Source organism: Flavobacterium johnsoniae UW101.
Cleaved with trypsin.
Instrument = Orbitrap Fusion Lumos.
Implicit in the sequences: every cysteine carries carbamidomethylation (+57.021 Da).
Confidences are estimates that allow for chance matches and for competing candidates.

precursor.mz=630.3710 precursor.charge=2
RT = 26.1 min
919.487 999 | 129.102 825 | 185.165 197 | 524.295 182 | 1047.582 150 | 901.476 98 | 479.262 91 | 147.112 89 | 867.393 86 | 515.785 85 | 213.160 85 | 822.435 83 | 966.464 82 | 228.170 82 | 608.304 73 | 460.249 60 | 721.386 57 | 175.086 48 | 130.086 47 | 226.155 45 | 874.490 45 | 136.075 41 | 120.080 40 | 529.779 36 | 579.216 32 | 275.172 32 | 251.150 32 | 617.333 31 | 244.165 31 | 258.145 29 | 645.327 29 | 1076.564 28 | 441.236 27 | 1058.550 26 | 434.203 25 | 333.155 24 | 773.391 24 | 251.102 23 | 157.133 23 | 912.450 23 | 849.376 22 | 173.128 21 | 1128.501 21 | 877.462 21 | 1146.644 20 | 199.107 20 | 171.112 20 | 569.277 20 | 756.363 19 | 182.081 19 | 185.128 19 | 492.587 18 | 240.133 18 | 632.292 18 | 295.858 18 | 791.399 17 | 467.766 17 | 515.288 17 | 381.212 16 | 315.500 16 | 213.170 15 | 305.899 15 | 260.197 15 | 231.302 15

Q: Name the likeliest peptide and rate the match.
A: IVKPTIEGFQK
Reliability: 99%
Alternatives: nothing close

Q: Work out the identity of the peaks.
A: immonium F (120.080) | y(1)-H2O (129.102) | y(1)-NH3 (130.086) | y(1) (147.112) | int. PT-CO (171.112) | a(2) (185.165) | int. PT (199.107) | b(2) (213.160) | int. KP (226.155) | int. VK (228.170) | y(2)-NH3 (258.145) | y(2) (275.172) | int. GFQ (333.155) | int. PTIE (441.236) | y(8)++ (460.249) | y(4) (479.262) | y(9)-H2O++ (515.288) | y(9)-NH3++ (515.785) | y(9)++ (524.295) | y(5) (608.304) | int. PTIEGF (645.327) | y(6) (721.386) | y(7) (822.435) | y(8)-H2O (901.476) | y(8) (919.487) | y(9) (1047.582) | y(10) (1146.644)

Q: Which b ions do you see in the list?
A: b2.

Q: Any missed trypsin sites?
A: No, none.

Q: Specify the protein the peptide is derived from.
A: Phosphoribosylamine--glycine ligase (purD, A5FL49), residues 255 to 265.

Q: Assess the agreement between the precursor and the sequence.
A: The theoretical value, m/z 630.3715, yields a relative error of -0.9 ppm.